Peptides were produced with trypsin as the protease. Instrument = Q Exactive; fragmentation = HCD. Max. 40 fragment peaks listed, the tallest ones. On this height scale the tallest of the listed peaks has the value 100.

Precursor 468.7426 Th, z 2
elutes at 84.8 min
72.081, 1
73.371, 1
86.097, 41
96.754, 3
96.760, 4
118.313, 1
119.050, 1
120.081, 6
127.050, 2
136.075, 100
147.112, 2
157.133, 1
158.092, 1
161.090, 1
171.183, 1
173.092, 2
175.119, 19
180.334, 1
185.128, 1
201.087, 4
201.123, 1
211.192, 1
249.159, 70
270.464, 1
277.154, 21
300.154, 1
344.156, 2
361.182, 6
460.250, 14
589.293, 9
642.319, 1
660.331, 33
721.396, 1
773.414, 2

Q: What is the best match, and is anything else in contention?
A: YLAEVADR
Conf.: high

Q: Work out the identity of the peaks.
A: immonium V (72.081) | immonium L/I (86.097) | immonium Y (136.075) | internal LA-28 (157.133) | y1-17 (158.092) | internal AE-28 (173.092) | y1 (175.119) | internal LA (185.128) | internal AE (201.087) | a2 (249.159) | b2 (277.154) | internal AEV (300.154) | y3-17 (344.156) | y3 (361.182) | y4 (460.250) | y5 (589.293) | y6-18 (642.319) | y6 (660.331) | y7 (773.414)

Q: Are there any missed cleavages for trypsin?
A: No missed sites.

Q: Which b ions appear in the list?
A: b2.

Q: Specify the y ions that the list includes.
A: y1, y3, y4, y5, y6 and y7.